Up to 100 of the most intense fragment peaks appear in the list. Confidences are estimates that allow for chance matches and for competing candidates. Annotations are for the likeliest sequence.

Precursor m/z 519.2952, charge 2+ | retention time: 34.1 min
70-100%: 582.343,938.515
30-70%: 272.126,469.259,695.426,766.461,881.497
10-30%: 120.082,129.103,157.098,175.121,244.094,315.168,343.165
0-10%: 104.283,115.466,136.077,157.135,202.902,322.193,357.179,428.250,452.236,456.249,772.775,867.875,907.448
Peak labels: {"y1": 175.121, "y2": 322.193, "y3": 469.259, "y4": 582.343, "y5": 695.426, "y6": 766.461, "y7": 881.497, "y8": 938.515, "b2": 157.098, "b3": 272.126, "b4": 343.165, "b5": 456.249, "y3-NH3": 452.236, "a2": 129.103, "a4": 315.168, "internal-GDA": 244.094, "internal-GDAI": 357.179, "imm F": 120.082}
Assignment: VGDAILFFR
Estimated confidence: 0.99
Mods: none
Theoretical neutral mass: 1036.5706 Da
Mass error: +5.1 ppm
Intensity explained: 91%
Bonds covered: 8 of 8
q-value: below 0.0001
Source protein: DNA mismatch repair protein MutS (mutS, A0A8S0WGJ1)
Protein positions: 16-24
Measured neutral mass: 1036.576 Da
Residues the ladder does not order: none

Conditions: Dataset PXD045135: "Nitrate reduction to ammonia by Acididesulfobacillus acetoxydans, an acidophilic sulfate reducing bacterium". Material from Acididesulfobacillus acetoxydans was analysed. Digestion of the proteins employed trypsin. The spectra come from Orbitrap Exploris 480, and fragmentation was by HCD.